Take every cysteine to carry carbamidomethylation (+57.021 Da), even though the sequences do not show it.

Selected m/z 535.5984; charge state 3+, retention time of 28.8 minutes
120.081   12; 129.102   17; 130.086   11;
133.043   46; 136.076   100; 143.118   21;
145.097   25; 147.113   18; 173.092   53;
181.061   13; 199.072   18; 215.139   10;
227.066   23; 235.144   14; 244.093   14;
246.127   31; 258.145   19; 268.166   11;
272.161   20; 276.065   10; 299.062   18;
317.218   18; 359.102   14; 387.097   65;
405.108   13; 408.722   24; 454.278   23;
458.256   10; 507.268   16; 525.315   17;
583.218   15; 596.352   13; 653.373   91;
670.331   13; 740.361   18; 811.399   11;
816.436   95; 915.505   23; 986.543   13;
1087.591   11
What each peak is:
129.102	y1-H2O
130.086	y1-NH3
133.043	imm C(cam)
136.076	imm Y
145.097	int TA-CO
147.113	y1
173.092	int TA
215.139	int IT
227.066	b2-H2O
272.161	int TAV
276.065	int DC
317.218	y3
387.097	b3-H2O
405.108	b3
408.722	y8++
454.278	y4
458.256	y9++
525.315	y5
596.352	y6
653.373	y7
816.436	y8
915.505	y9
986.543	y10
1087.591	y11
Possible sequences:
* Q(+0.98)DCITAVYGAAHGIK (confidence 0.98)
Mods: deamidation on Q1 | Mass error: +4.3 ppm | Bonds covered: 11 of 14 | Protein's organism: Acetivibrio thermocellus | Observed mass: 1603.773 Da | Order taken from the database: Q1-C3, G13-I14

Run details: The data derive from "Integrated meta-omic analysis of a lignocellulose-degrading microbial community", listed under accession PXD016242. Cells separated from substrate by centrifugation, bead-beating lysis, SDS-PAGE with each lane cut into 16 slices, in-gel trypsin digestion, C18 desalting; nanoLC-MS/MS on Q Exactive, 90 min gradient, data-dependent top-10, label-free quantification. Sample details: organism: SEM1b microbial consortium (Ruminiclostridium thermocellum, Coprothermobacter proteolyticus, Methanothermobacter thermautotrophicus and others); material: cells from culture; medium: spruce cellulose medium; time: 23 h. Proteins were cut into peptides with trypsin. Spectra were acquired by HCD fragmentation; the instrument was Q Exactive.